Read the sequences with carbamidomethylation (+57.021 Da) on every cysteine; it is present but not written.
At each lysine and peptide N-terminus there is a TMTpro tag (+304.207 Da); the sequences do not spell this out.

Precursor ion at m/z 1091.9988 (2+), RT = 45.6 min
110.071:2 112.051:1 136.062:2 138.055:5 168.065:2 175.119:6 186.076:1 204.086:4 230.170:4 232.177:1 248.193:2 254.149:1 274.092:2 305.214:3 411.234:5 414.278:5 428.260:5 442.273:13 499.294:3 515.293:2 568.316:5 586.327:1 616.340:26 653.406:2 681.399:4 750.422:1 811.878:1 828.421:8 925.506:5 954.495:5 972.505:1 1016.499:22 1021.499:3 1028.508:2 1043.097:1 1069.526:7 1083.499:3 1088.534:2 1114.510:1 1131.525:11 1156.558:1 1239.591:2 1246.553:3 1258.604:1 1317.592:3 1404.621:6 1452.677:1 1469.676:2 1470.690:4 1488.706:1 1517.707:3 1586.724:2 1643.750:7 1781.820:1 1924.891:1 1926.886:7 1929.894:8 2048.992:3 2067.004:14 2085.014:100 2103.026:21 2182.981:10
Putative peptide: HGS[Phospho]LSADDSTPDTSPGVR - near certain
Modified residues: phosphorylation on S3 | Molecular formula: C80[13C]7H141N24[15N]2O37P | Theoretical neutral mass: 2181.9864 Da | Mass error: -1.5 ppm | Intensity explained: 45% | Bond coverage: 13 of 17 | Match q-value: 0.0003 | Protein's organism: Rattus norvegicus | Precursor neutral mass: 2181.983 Da | Order not fixed by the main ion series: S9-T10, P11-D12, P15-V17
Annotated peaks: y6 616.340 | y10 1016.499 | b1 442.273 | y11 1131.525 | precursor 2182.981 | y8 828.421 | y17-98 1643.750 | b8-98 1069.526 | y1 175.119 | y14 1404.621 | y4-17 411.234 | b3-98 568.316 | a1 414.278 | b7-98 954.495 | y4 428.260 | b4-98 681.399 | b2 499.294 | y15 1517.707 | tag ion 305.214 | y13 1317.592 | y12 1246.553 | Imm-H 110.071 | y16-98 1586.724 | b12-98 1469.676 | y5 515.293 | b9-98 1156.558 | int(PGV) 254.149 | y11-17 1114.510

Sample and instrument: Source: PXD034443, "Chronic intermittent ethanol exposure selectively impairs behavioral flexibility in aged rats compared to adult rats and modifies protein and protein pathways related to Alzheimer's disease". The sample was obtained from Rattus norvegicus. Peptides were produced with trypsin as the protease. The mass spectrometer used for acquisition was Q Exactive HF.